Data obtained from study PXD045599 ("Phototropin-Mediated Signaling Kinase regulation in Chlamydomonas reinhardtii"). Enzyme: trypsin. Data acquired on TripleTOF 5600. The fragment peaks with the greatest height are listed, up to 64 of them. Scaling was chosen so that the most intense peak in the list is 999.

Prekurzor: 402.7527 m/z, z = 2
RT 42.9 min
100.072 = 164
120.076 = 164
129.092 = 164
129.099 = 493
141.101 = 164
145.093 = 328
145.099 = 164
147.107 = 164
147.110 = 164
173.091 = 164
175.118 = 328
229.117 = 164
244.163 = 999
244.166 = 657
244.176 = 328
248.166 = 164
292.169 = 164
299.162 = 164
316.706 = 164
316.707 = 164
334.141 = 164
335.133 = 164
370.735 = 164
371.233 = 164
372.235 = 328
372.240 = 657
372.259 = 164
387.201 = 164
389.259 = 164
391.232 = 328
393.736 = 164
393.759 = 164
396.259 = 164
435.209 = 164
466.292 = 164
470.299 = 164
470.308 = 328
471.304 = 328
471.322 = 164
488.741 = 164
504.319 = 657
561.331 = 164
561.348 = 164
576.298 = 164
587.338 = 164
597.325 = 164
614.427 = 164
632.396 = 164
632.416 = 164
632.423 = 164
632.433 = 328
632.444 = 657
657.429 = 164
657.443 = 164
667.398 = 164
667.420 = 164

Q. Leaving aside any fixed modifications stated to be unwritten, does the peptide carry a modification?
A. No modification to report.

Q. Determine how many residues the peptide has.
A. Residue count: 7.

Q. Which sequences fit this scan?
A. ATKLFPK - 95%

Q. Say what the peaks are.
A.
147.110	y(1)
244.166	y(2)
391.232	y(3)
504.319	y(4)
632.416	y(5)
316.707	y(5)^2
173.091	b(2)
561.348	b(5)
396.259	b(4)-18
145.099	a(2)

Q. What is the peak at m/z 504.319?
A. m/z: 504.319 | Ion: y(4) | Description: the last 4 residues (LFPK), charge 1+

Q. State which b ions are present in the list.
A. b2 and b5.

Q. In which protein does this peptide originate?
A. Photosystem I P700 chlorophyll a apoprotein A2 (psaB, P09144), residues 2 to 8.

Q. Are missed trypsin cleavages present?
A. 1: after K3.